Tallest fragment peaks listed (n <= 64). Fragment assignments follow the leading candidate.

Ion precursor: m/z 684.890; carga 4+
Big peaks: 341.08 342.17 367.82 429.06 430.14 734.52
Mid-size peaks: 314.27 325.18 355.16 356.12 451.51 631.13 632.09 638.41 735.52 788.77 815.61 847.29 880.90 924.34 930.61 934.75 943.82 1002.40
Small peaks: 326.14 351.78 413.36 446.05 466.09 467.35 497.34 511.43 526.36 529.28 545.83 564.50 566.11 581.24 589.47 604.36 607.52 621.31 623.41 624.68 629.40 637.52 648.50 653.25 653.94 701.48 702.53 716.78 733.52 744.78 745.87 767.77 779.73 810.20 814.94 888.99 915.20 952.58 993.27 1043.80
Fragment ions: 367.82 y4^2+; 451.51 y1; 589.47 b3; 637.52 y3; 702.53 b4; 734.52 y4; 735.52 y4 13C; 767.77 y13^2+; 788.77 b12^2+; 815.61 b5; 880.90 b14^2+; 924.34 b15^2+; 930.61 b6; 943.82 b16-H2O^2+; 1002.40 b17^2+; 1043.80 b7
Candidates:
* [iTRAQ8plex]-IGNILDLC[Carbamidomethyl]TALSALSGVPADK[iTRAQ8plex], 99%
Calculated mass: 2735.5353 Da
Matched intensity: 34%
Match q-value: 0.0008
From protein: Ubiquitin carboxyl-terminal hydrolase 15 (Usp15, Q9R085)
Protein positions: 470-490
Observed mass: 2735.531 Da
Order not fixed by the main ion series: I1-N3, T9-S12, A13-L14, G16-V17, A19-D20

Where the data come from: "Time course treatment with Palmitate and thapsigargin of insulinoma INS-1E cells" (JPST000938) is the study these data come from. The sample derives from Rattus rattus. Rat INS-1E insulinoma cells were treated with palmitate or thapsigargin over a time course (0, 4, 16, 24 h) in biological duplicate, each set labelled with iTRAQ 8-plex. The study maps the beta-cell proteome response to lipotoxicity and ER stress. Sample details: material: INS-1E insulinoma cells; strain: INS-1E. Protein cleavage by trypsin. How were the spectra acquired? On LTQ Orbitrap Velos, using CID. Fragment tolerance: 0.5 m/z.